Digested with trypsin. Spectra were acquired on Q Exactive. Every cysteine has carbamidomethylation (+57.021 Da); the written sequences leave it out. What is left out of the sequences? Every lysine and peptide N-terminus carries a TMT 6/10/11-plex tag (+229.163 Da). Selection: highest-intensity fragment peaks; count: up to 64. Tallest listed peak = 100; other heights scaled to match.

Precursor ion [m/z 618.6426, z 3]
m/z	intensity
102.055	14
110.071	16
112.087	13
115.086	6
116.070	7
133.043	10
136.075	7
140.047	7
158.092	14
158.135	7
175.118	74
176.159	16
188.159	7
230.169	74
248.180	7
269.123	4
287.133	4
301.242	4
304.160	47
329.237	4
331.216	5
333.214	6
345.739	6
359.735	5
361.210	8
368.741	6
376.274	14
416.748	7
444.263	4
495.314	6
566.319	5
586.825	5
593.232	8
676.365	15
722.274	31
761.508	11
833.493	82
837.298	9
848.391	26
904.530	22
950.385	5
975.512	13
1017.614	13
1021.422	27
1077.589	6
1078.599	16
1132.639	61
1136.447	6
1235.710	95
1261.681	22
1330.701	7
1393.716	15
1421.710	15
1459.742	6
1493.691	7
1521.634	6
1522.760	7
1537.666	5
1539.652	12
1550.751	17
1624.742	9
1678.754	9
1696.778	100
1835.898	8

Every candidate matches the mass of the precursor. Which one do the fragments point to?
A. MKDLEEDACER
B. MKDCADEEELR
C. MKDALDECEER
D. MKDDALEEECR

Which one? C, MKDALDECEER. The b and y ions that match come to 9 for A, 7 for B, 18 for C and 11 for D.

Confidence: 99%
Fragment annotation: 175.118 = y1 | 304.160 = y2 | 593.232 = y4 | 722.274 = y5 | 837.298 = y6 | 950.385 = y7 | 1021.422 = y8 | 1136.447 = y9 | 1493.691 = y10 | 361.210 = b1 | 359.735 = b2++ | 833.493 = b3 | 904.530 = b4 | 1017.614 = b5 | 1132.639 = b6 | 1261.681 = b7 | 1421.710 = b8 | 1550.751 = b9 | 158.092 = y1-NH3 | 287.133 = y2-NH3 | 333.214 = a1 | 1393.716 = a8 | 1522.760 = a9 | 102.055 = imm. E | 112.087 = imm. R-NH3 | 133.043 = imm. C(cam) | 230.169 = cleaved tag